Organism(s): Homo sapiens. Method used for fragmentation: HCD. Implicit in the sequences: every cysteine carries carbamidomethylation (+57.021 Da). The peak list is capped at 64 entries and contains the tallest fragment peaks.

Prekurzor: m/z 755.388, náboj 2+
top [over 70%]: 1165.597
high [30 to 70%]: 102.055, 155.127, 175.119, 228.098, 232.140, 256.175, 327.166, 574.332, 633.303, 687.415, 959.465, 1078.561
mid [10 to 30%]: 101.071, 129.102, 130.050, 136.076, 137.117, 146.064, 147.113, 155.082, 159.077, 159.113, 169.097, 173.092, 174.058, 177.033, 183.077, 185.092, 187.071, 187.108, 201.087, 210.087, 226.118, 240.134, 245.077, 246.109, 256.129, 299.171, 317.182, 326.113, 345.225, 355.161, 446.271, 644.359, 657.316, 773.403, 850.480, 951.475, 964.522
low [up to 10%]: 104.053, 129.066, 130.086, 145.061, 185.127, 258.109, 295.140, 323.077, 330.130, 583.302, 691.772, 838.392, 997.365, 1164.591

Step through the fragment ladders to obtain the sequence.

Precursor: m/z 755.388; charge: 2+; neutral mass: 1508.761 Da.

y series (read from the C-terminus; start 19.018, water plus a proton):
y1 175.119: +156.101 = R
y2 232.140: +57.021 = G
y3 345.225: +113.085 = L/I
y4 446.271: +101.046 = T
y5 574.332: +128.061 = Q
y6 687.415: +113.083 = L/I
y7 850.480: +163.065 = Y
y8 964.522: +114.042 = N
y9 1078.561: +114.039 = N
y10 1165.597: +87.036 = S
Last y -> MH+ (whole peptide): 344.17 = a gap of unknown composition

The b series goes from the N-terminus, and its starting value is a proton (1.007):
b2 159.077: +158.070 = a gap that fits A + S, or G + T (order open)
b3 246.109: +87.032 = S

From b 246.109, y 1165.597 and the neutral mass: 99.07 = V

The steps fix <158.070>SVSNNYLQTLGR, where a mass stands for residues that they leave open. L = Leu or Ile.

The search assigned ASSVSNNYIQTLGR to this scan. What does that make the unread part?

158.070: AS, 158.069 by calculation
The peptide's calculated mass is 1508.758 Da.

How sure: 99%
Matched peaks: y10 = 1165.597 | b3-H2O = 228.098 | y5 = 574.332 | y2 = 232.140 | b4-H2O = 327.166 | y6 = 687.415 | y1 = 175.119 | y9 = 1078.561 | y4 = 446.271 | y7 = 850.480 | y8 = 964.522 | internal-SV = 187.108 | imm Q = 101.071 | b3 = 246.109 | internal-SV-H2O = 169.097 | internal-SV-CO = 159.113 | imm Y = 136.076 | y3 = 345.225 | b2 = 159.077 | y10++ = 583.302